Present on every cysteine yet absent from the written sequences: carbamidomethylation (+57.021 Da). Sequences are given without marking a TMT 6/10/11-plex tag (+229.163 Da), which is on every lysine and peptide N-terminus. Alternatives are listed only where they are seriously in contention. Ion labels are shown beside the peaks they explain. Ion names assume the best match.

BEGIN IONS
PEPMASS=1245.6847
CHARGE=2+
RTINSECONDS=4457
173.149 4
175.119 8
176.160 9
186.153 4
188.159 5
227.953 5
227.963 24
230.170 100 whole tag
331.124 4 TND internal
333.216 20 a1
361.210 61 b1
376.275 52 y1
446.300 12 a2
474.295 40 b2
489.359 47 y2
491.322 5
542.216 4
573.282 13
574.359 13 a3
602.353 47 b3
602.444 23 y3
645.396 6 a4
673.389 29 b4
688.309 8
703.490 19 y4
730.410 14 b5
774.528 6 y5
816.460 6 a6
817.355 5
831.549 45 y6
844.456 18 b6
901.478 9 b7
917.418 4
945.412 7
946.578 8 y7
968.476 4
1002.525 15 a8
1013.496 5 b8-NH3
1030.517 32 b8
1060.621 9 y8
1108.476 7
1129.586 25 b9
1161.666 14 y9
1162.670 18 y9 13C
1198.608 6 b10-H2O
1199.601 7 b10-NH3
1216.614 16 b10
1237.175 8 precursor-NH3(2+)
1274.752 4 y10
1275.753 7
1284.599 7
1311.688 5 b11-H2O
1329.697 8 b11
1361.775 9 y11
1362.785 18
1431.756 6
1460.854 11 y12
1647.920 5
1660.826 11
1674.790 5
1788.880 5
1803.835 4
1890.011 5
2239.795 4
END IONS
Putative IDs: {"MIQAGNGEVSITNDGATILK": "99%"}
Modifications: only the fixed ones
Monoisotopic mass: 2489.3565 Da
Mass error: -0.7 ppm
Share of listed intensity explained: 80%
Backbone bonds with an ion: 19 of 19
Source protein: T-complex protein 1 subunit delta (CCT4, Q9VK69)
Residues: 53-72

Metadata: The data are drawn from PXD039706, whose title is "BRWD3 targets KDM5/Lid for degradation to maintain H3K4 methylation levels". The sample was prepared from Drosophila melanogaster. Recorded for this sample: material: embryos; time: 18-24 h after egg laying; extract: anti-HA immunoprecipitation; mixed conditions: BRWD3-HA IP and Oregon-R control IP, 3 replicates each. Digestion of the proteins employed trypsin. Instrument = Orbitrap Fusion; fragmentation = HCD.